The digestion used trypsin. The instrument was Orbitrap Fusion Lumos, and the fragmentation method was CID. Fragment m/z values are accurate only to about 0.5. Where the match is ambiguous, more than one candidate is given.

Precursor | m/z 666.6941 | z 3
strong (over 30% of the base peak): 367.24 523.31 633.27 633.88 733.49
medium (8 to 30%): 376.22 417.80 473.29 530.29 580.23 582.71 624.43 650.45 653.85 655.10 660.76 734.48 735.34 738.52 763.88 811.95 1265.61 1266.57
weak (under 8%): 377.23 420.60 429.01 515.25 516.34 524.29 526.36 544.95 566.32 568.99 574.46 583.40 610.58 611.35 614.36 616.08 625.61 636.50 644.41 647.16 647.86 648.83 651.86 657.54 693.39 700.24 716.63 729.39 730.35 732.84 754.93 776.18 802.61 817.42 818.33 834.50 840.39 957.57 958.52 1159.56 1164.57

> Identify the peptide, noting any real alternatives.
HVNTNPLC[+57.0215]DLTPIFK[+229.1629]
ID confidence: confident, 99%

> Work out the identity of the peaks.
{"376.22": "y1", "523.31": "y2", "636.50": "y3", "733.49": "y4", "367.24": "y4^2+", "834.50": "y5", "417.80": "y5^2+", "566.32": "b5", "526.36": "b9^2+", "1164.57": "b10", "582.71": "b10^2+", "1265.61": "b11", "633.27": "b11^2+", "738.52": "b13^2+", "811.95": "b14^2+", "624.43": "b11-H2O^2+", "660.76": "precursor-H2O^3+", "377.23": "y1 iso1", "524.29": "y2 iso1", "734.48": "y4 iso1", "1266.57": "b11 iso1"}

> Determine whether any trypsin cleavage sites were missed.
It has none.

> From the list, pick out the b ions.
b5, b9, b10, b11, b13 and b14.